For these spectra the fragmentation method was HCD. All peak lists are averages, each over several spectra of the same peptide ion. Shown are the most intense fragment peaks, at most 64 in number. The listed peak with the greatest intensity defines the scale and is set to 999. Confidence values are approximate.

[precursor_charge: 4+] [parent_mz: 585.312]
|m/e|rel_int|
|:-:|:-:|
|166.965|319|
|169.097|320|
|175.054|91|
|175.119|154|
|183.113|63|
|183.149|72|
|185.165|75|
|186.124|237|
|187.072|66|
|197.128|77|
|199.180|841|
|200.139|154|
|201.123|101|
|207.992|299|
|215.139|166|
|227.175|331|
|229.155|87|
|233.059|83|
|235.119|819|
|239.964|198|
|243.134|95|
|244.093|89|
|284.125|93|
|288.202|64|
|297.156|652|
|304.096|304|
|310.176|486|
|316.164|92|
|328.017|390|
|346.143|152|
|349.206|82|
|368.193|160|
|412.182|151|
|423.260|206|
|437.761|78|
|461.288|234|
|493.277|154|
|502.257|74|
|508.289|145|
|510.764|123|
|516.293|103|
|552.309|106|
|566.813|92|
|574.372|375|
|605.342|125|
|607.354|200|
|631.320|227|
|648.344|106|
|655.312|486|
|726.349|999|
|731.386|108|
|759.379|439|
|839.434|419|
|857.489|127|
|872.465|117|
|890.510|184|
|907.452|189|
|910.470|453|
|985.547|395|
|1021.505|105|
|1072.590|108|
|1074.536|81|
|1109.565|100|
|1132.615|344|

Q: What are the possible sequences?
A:
* LLPHIPADQFPAQALACELYK [99%]

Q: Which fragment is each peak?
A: 169.097 int. PA, 175.054 int. AC, 187.072 int. AD, 199.180 a2, 215.139 int. EL-CO, 227.175 b2, 233.059 int. CE, 235.119 int. PH, 243.134 int. EL, 244.093 int. DQ, 284.125 int. PAD, 297.156 int. PAQ, 304.096 int. ACE, 310.176 y2, 316.164 int. FPA, 346.143 int. CEL, 368.193 int. PAQA, 412.182 int. PADQ, 423.260 y3, 461.288 b4, 493.277 b9++, 510.764 y9-H2O++, 516.293 int. PHIPA, 552.309 int. PAQALA, 566.813 b10++, 574.372 b5, 631.320 int. PHIPAD, 655.312 y5, 726.349 y6, 839.434 y7, 857.489 b8, 910.470 y8, 985.547 b9, 1021.505 y9-NH3, 1109.565 y10, 1132.615 b10

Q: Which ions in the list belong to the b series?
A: b2, b4, b5, b8, b9 and b10.

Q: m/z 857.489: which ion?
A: Identity of m/z 857.489: b8 - the first 8 residues (LLPHIPAD), charge 1+.

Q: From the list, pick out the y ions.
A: y2, y3, y5, y6, y7, y8 and y10.